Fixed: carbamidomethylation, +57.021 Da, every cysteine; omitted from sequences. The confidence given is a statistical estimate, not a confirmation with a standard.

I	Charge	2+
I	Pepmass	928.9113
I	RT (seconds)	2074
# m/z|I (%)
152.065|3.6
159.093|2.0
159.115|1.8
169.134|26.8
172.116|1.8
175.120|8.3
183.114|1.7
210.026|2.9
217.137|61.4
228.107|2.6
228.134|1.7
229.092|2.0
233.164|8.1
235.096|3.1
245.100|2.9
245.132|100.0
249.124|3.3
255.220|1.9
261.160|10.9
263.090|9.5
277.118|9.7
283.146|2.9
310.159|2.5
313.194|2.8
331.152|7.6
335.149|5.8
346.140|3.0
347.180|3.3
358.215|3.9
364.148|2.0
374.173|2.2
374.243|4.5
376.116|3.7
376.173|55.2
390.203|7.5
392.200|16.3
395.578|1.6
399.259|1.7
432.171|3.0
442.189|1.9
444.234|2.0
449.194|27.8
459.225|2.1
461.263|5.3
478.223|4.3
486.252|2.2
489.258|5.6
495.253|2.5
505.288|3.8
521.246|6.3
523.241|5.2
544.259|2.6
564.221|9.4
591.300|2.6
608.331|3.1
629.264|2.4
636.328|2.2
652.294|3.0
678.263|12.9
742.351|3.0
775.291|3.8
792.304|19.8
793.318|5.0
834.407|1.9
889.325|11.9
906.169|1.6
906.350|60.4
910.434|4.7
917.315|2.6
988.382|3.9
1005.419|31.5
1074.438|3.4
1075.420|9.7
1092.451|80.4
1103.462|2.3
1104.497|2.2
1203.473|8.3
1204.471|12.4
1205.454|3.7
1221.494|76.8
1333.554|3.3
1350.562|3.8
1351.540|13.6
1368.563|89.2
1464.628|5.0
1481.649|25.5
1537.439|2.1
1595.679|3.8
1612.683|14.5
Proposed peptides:
1. LMMLFESVNNNDNCR | 99%
Mods: only the fixed ones | Theoretical neutral mass: 1855.8015 Da | Error: +3.5 ppm | Bonds covered: 13 of 14
Annotated peaks: 245.13 b2, 1368.56 y11, 1092.45 y9, 1221.49 y10, 217.14 a2, 906.35 y7, 376.17 b3, 1005.42 y8, 449.19 y3, 1481.65 y12, 792.30 y6, 392.20 internal MLF, 1612.68 y13, 1351.54 y11-NH3, 678.26 y5, 1204.47 y10-NH3, 889.33 y7-NH3, 261.16 internal LF, 1075.42 y9-NH3, 277.12 internal FE, 263.09 internal MM, 564.22 y4, 1203.47 y10-H2O, 175.12 y1, 233.16 internal LF-CO, 390.20 internal LFE, 521.25 internal MLFE, 335.15 y2, 489.26 b4, 461.26 a4, 523.24 internal MMLF, 1464.63 y12-NH3, 1350.56 y11-H2O, 1074.44 y9-H2O, 249.12 internal FE-CO, 235.10 internal MM-CO, 608.33 a5, 346.14 internal FES-H2O, 432.17 y3-NH3, 636.33 b5, 364.15 internal FES, 229.09 internal NN

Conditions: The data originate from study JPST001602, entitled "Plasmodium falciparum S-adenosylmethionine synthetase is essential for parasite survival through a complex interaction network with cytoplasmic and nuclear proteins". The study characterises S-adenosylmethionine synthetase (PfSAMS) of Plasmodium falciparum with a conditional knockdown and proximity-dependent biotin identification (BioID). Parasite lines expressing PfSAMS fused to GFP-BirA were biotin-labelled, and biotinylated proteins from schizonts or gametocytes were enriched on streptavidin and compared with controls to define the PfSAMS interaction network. Recorded for this sample: organism: Plasmodium falciparum; strain: NF54; extract: streptavidin pull-down of biotinylated proteins; method: nanoLC-MS/MS Orbitrap Exploris 480 DDA positive mode. The proteins underwent trypsin digestion. Ion dissociation was performed by HCD.